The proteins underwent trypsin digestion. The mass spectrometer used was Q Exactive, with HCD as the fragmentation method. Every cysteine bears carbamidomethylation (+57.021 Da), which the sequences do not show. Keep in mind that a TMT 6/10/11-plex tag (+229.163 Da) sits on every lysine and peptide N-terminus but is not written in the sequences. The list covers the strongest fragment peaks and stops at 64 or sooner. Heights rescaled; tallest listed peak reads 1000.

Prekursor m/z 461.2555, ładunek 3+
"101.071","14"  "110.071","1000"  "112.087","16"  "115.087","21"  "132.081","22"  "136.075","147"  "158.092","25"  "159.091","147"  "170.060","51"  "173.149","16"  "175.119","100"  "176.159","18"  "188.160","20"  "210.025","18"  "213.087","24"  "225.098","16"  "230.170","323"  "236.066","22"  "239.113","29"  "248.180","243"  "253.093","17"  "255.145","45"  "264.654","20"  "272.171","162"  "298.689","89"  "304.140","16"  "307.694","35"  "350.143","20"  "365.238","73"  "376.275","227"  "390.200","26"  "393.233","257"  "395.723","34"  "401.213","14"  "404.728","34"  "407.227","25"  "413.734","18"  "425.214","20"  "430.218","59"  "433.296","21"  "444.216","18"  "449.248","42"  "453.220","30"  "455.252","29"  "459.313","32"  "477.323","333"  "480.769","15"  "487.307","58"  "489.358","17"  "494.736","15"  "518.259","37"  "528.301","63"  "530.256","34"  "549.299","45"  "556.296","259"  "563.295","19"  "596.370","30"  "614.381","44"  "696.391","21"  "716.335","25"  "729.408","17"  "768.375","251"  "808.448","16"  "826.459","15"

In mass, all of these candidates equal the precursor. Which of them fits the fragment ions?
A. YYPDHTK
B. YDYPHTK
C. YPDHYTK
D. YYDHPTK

A; YYPDHTK.

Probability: 0.99
Interpreted peaks: y1 = 376.275 | y2 = 477.323 | y3 = 614.381 | y3++ = 307.694 | y4 = 729.408 | y5 = 826.459 | y5++ = 413.734 | b1 = 393.233 | b2 = 556.296 | b4 = 768.375 | b5++ = 453.220 | y2-H2O = 459.313 | y3-H2O = 596.370 | y3-H2O++ = 298.689 | y5-H2O = 808.448 | y5-H2O++ = 404.728 | b5-H2O++ = 444.216 | b6-H2O++ = 494.736 | a1 = 365.238 | a2 = 528.301 | parent-H2O+++ = 455.252 | int PD = 213.087 | int DH-CO = 225.098 | int HT = 239.113 | int DH = 253.093 | int PDH = 350.143 | imm. H = 110.071 | imm. Y = 136.075 | intact tag = 230.170